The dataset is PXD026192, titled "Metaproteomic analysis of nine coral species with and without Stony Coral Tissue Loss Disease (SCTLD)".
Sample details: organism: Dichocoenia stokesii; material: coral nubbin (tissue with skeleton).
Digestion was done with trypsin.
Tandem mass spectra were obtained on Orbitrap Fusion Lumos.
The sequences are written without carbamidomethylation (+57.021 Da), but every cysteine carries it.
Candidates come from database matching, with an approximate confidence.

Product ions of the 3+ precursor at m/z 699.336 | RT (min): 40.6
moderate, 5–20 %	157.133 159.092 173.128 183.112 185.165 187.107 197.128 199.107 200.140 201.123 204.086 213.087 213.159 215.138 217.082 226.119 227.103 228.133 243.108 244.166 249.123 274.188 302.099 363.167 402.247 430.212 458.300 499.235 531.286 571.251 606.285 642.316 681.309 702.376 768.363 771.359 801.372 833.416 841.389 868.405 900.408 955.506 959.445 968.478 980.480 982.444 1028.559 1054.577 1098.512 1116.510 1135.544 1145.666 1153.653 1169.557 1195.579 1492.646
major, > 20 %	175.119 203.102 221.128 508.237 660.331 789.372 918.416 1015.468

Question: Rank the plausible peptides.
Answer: TFNIKNDFTPEEEEQVR (99%)

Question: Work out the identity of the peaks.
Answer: y1 175.119 | int. TP 199.107 | int. NI-28 200.140 | a2 221.128 | int. PE 227.103 | int. NI 228.133 | b2 249.123 | y2 274.188 | b3 363.167 | y3 402.247 | y8-18^2 499.235 | y8^2 508.237 | y4 531.286 | y5-18 642.316 | y5 660.331 | y6-18 771.359 | y6 789.372 | b7 833.416 | y7-18 900.408 | y7 918.416 | b8 980.480 | y8 1015.468 | y9-18 1098.512 | y9 1116.510 | y12 1492.646

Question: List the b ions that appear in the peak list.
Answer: b2, b3, b7 and b8.

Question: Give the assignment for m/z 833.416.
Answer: The identity of the m/z 833.416 peak is b7: the first 7 residues (TFNIKND), charge 1+.

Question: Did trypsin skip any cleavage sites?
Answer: Yes; the enzyme missed 1, after K5.

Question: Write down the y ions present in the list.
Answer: y1, y2, y3, y4, y5, y6, y7, y8, y9 and y12.